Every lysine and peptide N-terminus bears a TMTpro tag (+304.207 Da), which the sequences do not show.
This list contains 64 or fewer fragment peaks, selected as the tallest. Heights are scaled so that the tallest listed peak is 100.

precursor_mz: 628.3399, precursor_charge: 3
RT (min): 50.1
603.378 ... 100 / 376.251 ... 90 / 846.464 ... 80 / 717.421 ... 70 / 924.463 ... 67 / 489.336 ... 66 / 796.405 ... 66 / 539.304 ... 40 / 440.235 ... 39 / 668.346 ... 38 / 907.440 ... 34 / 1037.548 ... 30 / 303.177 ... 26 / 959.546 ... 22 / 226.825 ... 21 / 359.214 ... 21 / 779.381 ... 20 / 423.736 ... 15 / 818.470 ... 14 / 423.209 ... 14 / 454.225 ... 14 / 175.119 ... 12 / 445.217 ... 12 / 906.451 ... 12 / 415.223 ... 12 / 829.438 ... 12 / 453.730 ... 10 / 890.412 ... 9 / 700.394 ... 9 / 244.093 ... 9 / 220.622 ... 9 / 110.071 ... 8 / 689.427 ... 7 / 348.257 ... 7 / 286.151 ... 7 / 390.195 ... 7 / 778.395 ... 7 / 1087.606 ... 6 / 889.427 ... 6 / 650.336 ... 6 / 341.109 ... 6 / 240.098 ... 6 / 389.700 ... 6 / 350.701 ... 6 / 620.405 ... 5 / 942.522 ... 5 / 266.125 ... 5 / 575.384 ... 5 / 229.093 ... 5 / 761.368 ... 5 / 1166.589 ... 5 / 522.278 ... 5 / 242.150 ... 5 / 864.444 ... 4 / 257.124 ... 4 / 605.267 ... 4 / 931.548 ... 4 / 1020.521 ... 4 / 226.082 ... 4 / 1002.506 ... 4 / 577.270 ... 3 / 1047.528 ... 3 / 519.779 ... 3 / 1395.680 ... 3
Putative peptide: ALNNELQQEVHQR (prob. 99%)
Modifications: only the fixed ones
Formula: C73[13C]7H132N24[15N]2O26
Calculated monoisotopic mass: 1881.9982 Da
Precursor error: -0.2 ppm
Bond coverage: 12 of 12
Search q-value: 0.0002
Residues the ladder does not order: none
Labelled peaks: immonium H (110.071); y1 (175.119); y3²⁺ (220.622); int NE-H2O (226.082); int NN (229.093); int LQ (242.150); int NE (244.093); int QQ (257.124); int HQ (266.125); y2-NH3 (286.151); y2 (303.177); a1 (348.257); b1 (376.251); y6-H2O²⁺ (389.700); y6-NH3²⁺ (390.195); y3-NH3 (423.209); y3 (440.235); y7-H2O²⁺ (453.730); y7-NH3²⁺ (454.225); b2 (489.336); y4-NH3 (522.278); y4 (539.304); a3 (575.384); b3 (603.378); y5-H2O (650.336); y5 (668.346); a4 (689.427); b4-NH3 (700.394); b4 (717.421); y6-H2O (778.395); y6-NH3 (779.381); y6 (796.405); a5 (818.470); b5-NH3 (829.438); b5 (846.464); y7-H2O (906.451); y7-NH3 (907.440); y7 (924.463); a6 (931.548); b6-NH3 (942.522); b6 (959.546); y8-NH3 (1020.521); y8 (1037.548); b7 (1087.606); y9 (1166.589)

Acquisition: Digest: trypsin. Tandem mass spectra were obtained on Orbitrap Fusion Lumos.